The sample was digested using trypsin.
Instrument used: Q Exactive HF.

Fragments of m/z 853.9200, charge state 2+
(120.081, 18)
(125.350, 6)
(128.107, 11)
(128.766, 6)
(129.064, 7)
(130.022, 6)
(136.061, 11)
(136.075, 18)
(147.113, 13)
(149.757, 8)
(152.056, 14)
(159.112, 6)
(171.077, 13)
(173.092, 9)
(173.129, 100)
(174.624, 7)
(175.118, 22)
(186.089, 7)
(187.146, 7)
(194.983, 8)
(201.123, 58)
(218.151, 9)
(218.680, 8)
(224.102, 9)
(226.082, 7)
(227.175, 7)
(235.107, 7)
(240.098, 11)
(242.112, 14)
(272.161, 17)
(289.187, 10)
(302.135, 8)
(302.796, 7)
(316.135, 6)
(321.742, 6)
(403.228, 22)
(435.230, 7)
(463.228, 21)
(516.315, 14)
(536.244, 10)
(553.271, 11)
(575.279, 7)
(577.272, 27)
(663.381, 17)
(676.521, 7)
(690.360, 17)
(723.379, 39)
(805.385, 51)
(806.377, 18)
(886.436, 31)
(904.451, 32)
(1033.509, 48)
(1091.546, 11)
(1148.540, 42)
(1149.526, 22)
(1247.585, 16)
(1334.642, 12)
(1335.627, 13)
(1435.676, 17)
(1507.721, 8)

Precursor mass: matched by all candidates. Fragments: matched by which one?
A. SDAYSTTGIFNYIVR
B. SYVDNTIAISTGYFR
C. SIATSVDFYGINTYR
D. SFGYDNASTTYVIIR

Final answer: C, SIATSVDFYGINTYR.

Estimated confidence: 99%
Explained peaks: {"y(1)": 175.118, "y(4)": 553.271, "y(6)": 723.379, "y(7)": 886.436, "y(8)": 1033.509, "y(9)": 1148.540, "y(10)": 1247.585, "y(11)": 1334.642, "y(12)": 1435.676, "b(2)": 201.123, "b(3)": 272.161, "y(4)-NH3": 536.244, "a(2)": 173.129, "internal AT": 173.092, "internal SVD": 302.135, "immonium F": 120.081, "immonium Y": 136.075}